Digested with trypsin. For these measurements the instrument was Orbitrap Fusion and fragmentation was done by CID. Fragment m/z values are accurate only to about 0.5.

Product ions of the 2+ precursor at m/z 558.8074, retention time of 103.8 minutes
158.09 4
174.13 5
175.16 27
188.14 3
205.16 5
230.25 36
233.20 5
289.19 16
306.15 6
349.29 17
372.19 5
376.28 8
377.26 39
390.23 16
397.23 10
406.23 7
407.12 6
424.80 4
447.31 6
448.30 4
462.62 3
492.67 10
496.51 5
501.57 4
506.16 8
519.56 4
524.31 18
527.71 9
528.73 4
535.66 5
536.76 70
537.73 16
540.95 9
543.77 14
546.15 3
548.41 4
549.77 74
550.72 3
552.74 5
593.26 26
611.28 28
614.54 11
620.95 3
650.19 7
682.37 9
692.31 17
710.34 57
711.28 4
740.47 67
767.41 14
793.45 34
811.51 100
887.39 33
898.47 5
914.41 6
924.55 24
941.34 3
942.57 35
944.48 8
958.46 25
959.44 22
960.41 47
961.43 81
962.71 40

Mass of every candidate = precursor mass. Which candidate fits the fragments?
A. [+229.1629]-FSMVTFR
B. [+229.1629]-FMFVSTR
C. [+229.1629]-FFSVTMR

Final answer: C, [+229.1629]-FFSVTMR. b and y ions that find a matching peak: 4 for A, 5 for B and 12 for C.

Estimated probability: 0.99
Fragment matches: y1-NH3 = 158.09, y1 = 175.16, y2-NH3 = 289.19, y2 = 306.15, a1 = 349.29, b1 = 377.26, y3-NH3 = 390.23, a2 = 496.51, y4 = 506.16, b2 = 524.31, precursor-H2O²⁺ = 549.77, y5 or b3-H2O = 593.26, b3 = 611.28, b4-H2O = 692.31, b4 = 710.34, b4 M+1 = 711.28, y6 = 740.47, b5-H2O = 793.45, b5 = 811.51, b6-H2O = 924.55, b6 = 942.57